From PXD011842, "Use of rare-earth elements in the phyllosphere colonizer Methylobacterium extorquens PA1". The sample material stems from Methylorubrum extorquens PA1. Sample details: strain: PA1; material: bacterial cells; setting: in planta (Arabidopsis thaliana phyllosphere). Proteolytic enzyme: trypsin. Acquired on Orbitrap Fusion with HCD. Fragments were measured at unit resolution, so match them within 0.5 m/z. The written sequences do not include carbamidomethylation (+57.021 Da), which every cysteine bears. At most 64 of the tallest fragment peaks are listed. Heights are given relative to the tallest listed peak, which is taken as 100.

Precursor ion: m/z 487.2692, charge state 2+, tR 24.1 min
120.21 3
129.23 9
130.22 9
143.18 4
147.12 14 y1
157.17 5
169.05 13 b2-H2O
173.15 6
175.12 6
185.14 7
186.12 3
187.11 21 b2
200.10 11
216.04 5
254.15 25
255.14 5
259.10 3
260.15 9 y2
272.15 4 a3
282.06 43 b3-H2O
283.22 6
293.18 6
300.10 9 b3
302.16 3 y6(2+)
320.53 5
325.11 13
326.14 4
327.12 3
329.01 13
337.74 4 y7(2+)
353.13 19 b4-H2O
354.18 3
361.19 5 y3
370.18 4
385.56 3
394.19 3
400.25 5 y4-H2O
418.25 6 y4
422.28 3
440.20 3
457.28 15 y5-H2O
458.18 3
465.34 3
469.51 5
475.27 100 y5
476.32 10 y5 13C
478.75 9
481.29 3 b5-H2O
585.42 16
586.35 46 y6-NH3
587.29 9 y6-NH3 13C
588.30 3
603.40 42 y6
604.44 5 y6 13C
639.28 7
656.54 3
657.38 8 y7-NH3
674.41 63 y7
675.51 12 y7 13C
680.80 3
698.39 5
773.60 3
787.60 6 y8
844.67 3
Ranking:
1) EGLAQGGTLK (99%)
Modified residues: none; Molecular formula: C41H72N12O15; Calculated monoisotopic mass: 972.5240 Da; Intensity explained: 67%; Protein: Uncharacterized protein (BK022_09785, A0A1S1P1E4); Position in protein: 31-40; Neutral mass: 972.524 Da; Residues whose order the peaks leave open: E1-G2